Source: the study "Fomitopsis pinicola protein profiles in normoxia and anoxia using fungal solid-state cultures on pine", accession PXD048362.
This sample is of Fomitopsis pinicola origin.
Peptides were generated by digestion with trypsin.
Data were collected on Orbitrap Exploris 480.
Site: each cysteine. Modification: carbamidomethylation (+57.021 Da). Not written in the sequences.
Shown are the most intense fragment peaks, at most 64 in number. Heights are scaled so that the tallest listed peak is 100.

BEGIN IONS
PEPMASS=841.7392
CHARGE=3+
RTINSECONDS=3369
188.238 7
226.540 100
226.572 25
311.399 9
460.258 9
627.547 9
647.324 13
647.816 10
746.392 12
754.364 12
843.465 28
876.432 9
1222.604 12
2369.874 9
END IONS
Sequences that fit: {"KYTDFVYQNAPGTYEVTSPTNK": "60%", "none of these": "40%"}
Labelled peaks: y6 at 647.324, b6 at 754.364, y7 at 746.392, y16-H2O^2 at 876.432